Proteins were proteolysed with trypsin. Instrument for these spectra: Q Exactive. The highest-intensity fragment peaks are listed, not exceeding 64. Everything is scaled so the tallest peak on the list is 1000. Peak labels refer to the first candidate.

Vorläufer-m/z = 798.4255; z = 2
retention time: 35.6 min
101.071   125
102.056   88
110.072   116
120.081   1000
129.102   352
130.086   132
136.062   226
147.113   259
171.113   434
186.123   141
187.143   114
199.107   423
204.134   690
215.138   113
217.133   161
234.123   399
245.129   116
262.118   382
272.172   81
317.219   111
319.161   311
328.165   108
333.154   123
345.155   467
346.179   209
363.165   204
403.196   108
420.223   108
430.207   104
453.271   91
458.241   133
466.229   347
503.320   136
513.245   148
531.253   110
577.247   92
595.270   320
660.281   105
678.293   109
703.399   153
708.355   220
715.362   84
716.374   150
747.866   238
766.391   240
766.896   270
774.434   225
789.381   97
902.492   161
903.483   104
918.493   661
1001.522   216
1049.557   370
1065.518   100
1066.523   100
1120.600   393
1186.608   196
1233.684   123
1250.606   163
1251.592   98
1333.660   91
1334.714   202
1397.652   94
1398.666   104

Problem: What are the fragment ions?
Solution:
101.07,immonium Q
102.06,immonium E
120.08,immonium F
129.10,y1-H2O
130.09,y1-NH3
147.11,y1
234.12,a2
262.12,b2
317.22,y3
345.16,b3-H2O
363.17,b3
458.24,b4-H2O
503.32,y5
703.40,y7
774.43,y8
902.49,y9
1049.56,y10
1120.60,y11
1233.68,y12
1334.71,y13

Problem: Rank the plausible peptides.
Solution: NFTLAFQAAESVGIK [fairly high, 95%]

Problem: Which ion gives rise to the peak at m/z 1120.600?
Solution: Peak at m/z 1120.600, assigned y11: the last 11 residues (AFQAAESVGIK), charge 1+.

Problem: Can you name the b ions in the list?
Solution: b2 and b3.

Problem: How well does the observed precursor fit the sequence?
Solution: The calculated m/z comes out at 798.4250, for an error of +0.6 ppm.

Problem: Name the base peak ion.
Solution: At m/z 120.081: immonium F, corresponding to the immonium ion of phenylalanine.